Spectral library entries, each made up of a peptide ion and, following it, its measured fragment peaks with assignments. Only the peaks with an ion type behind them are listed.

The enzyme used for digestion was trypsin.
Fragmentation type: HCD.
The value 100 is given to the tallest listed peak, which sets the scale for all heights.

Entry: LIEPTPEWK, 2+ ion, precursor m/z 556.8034
199.1803/100 (a2)
559.2870/69 (y4)
757.3871/43 (y6)
227.1752/39 (b2)
868.4191/37 (y7-H2O)
333.1918/34 (y2)
227.1024/17 (internal-EP)
886.4305/16 (y7)
660.3317/10 (y5)
413.1818/9 (internal-PEW)
199.1077/8 (internal-PT)
147.1128/8 (y1)
739.3801/7 (y6-H2O)
379.1983/6 (y6 2+)
425.2042/6 (internal-EPTP)
243.1345/5 (internal-IE)
215.1389/4 (internal-IE-CO)
209.0915/4 (internal-EP-H2O)
356.2194/3 (b3)
171.1128/3 (internal-PT-CO)
310.1407/2 (internal-EPT-H2O)
611.2813/2 (internal-PTPEW)
541.2766/2 (y4-H2O)
999.5090/2 (y8)
316.1662/2 (y2-NH3)
181.0968/2 (internal-PT-H2O)
444.2246/2 (y3-H2O)
328.1513/2 (internal-EPT)
462.2372/2 (y3)
159.0914/1 (imm. W)
Confidence: 0.99

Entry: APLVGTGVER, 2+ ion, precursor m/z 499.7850
618.3176/100 (y6)
717.3856/93 (y7)
830.4685/54 (y8)
169.0966/42 (b2)
282.1802/29 (b3)
211.1431/24 (internal-PL)
183.1488/24 (internal-PL-CO)
141.1016/24 (a2)
175.1185/16 (y1)
561.2961/12 (y5)
464.7660/11 (y9 2+ M+1)
464.2648/10 (y9 2+)
353.2548/9 (a4)
460.2498/8 (y4)
310.2116/7 (internal-PLV)
381.2491/7 (b4)
600.3087/6 (y6-H2O)
264.1696/4 (b3-H2O)
927.5303/4 (y9)
699.3775/2 (y7-H2O)
287.1342/2 (y2-NH3)
812.4608/2 (y8-H2O)
315.1662/1 (internal-VGTG)
455.2584/1 (y9-H2O 2+)
254.1862/1 (a3)
386.2023/1 (y3-NH3)
258.1463/1 (internal-VGT)
Confidence: 0.99

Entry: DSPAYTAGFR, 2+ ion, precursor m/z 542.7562
714.3553/100 (y6)
785.3922/81 (y7)
551.2927/61 (y5)
169.0968/38 (internal-PA)
882.4444/33 (y8)
141.1019/30 (internal-PA-CO)
441.7263/30 (y8 2+)
450.2442/28 (y4)
175.0711/25 (a2)
175.1186/15 (y1)
282.1077/15 (b3-H2O)
379.2072/13 (y3)
433.2176/11 (y4-NH3)
203.0653/7 (b2)
332.1595/7 (internal-PAY)
371.1560/7 (b4)
300.1184/6 (b3)
696.3448/6 (y6-H2O)
767.3854/4 (y7-H2O)
362.1821/4 (y3-NH3)
173.0914/3 (internal-TA)
158.0921/3 (y1-NH3)
247.1079/3 (internal-YT-H2O)
353.1453/3 (b4-H2O)
265.1161/3 (internal-YT)
Confidence: 0.99